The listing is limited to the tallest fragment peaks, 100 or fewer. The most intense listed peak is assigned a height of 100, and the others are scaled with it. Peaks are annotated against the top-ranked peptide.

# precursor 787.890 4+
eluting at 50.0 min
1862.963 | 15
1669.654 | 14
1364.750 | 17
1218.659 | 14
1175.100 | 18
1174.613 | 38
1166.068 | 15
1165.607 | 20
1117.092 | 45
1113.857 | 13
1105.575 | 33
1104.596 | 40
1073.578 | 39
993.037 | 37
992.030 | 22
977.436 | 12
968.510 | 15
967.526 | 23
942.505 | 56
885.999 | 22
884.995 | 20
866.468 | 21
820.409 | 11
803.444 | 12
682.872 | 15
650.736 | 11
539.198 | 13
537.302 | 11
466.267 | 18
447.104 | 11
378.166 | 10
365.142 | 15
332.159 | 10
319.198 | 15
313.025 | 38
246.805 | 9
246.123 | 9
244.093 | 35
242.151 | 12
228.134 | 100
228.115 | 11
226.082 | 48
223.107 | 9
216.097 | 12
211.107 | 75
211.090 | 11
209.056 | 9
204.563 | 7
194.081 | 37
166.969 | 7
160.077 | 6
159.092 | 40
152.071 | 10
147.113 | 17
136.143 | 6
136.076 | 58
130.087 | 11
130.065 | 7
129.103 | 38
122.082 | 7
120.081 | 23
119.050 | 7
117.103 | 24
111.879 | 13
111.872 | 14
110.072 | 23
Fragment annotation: y1 +K = 147.11 | y3 +TA = 319.20 | y4 +F = 466.27 | y5 +A = 537.30 | y8 +NSK = 866.47 | y9 +T = 967.53 | y10 +H = 1104.60 | y12 +FL = 1364.75 | y12(2+) = 682.87 | y14(2+) +KI = 803.44 | y15(2+) +Y = 885.00 | y16(2+) +D = 942.51 | y17(2+) +V = 992.03 | y18(2+) +Y = 1073.58 | y19(2+) +S = 1117.09 | y20(2+) +N(deam) = 1174.61 | b2 +VQ = 228.13 | y1-18 = 129.10 | y1-17 = 130.09 | y20-18(2+) = 1165.61 | y20-17(2+) = 1166.07 | b2-17 = 211.11 | internal TN = 216.10 | internal NE-18 = 226.08 | internal NE = 244.09 | internal YVD = 378.17 | immonium H = 110.07 | immonium F = 120.08 | immonium Y = 136.08 | immonium W = 159.09
Top candidate: VQNEGSWN(deam)SYVDYKIFLHTNSKAFTAK (prob. 80%); VQN(deam)EGSWNSYVDYKIFLHTNSKAFTAK (prob. 15%)
Neutral mass: 3147.531 Da

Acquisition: The sample derives from Homo sapiens. Proteins were digested with trypsin. The data were collected using HCD fragmentation.